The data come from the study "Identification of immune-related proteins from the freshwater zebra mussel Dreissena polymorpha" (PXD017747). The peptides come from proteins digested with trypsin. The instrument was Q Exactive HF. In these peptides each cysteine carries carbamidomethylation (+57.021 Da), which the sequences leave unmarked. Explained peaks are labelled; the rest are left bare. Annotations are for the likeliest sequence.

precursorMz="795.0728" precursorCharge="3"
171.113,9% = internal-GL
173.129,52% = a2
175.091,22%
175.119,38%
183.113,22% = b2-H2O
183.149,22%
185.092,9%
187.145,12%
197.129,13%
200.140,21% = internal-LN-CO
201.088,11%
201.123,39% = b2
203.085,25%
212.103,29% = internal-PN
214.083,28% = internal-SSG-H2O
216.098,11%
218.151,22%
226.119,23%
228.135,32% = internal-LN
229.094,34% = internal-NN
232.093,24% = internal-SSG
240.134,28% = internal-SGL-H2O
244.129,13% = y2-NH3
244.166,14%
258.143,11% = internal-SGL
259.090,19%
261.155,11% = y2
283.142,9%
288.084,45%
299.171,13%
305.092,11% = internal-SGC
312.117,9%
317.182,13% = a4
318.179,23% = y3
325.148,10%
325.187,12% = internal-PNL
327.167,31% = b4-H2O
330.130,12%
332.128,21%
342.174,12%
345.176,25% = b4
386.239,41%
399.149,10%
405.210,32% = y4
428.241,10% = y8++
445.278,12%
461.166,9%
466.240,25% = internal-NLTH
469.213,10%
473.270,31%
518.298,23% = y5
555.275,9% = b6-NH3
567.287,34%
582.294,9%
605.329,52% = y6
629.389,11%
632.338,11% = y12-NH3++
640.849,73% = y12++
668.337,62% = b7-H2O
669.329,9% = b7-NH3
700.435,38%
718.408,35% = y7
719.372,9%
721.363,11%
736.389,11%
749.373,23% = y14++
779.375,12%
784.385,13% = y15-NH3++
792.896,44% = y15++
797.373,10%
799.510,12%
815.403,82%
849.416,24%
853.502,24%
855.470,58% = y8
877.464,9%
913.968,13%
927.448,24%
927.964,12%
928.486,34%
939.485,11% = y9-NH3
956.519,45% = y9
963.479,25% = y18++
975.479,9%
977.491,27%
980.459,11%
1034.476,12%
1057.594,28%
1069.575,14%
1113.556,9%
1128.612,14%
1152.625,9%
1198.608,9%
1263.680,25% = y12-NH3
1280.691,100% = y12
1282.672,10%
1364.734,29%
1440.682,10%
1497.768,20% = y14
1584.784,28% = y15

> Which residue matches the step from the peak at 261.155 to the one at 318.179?
A gap of 57.024 fits glycine (G), residue mass 57.021.

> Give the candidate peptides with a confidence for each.
* ISSGLNNLSGCPNLTHLSLSGNK (98%)

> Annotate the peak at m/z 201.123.
At m/z 201.123: b2, corresponding to the first 2 residues (IS), charge 1+.